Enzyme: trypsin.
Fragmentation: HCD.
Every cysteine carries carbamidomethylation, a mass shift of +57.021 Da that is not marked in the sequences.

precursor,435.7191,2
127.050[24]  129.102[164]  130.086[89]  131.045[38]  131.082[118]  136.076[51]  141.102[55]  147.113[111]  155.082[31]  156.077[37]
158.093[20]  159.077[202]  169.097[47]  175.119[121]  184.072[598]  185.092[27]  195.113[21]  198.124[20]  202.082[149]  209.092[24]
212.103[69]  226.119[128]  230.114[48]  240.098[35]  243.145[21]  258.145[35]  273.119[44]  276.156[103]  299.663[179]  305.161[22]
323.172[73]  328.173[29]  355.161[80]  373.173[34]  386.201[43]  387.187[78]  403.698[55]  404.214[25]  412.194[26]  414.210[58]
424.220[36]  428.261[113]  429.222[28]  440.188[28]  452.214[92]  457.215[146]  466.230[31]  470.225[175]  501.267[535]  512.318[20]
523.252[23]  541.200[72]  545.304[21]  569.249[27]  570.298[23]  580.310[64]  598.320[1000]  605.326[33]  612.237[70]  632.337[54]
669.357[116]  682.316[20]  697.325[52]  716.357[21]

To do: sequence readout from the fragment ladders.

With m/z 435.7191 and charge 2+, the precursor has a neutral mass of 869.424 Da.

y-ion series, C-terminus onward, starting at 19.018 (water plus a proton):
y1 147.113: +128.095 = K
y2 276.156: +129.043 = E
y3 404.214: +128.058 = Q
y4 501.267: +97.053 = P
y5 598.320: +97.053 = P
y6 669.357: +71.037 = A
From the last y ion to the intact peptide (MH+): 201.07 = a gap that fits N + S (order open)

The b series goes from the N-terminus, and its starting value is a proton (1.007):
b1 131.045: +130.038 = S with the terminal +43.01
b2 202.082: +71.037 = A
b3 273.119: +71.037 = A

The peptide matched here is [Carbamyl]-SAAPPQEK; its mass is calculated as 869.424 Da.

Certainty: 0.99
Ion assignments:
598.32  y5+
184.07  b2-H2O+
501.27  y4+
299.66  y5++
129.10  y1-H2O+
202.08  b2+
226.12  int PQ
669.36  y6+
147.11  y1+
276.16  y2+
452.21  int PPQE
130.09  y1-NH3+
355.16  int PQE
387.19  y3-NH3+
323.17  int PPQ
580.31  y5-H2O+
141.10  int AP-CO
169.10  int AP
273.12  b3+
386.20  y3-H2O+
131.05  b1+
258.15  y2-H2O+
404.21  y3+
195.11  int PP
198.12  int PQ-CO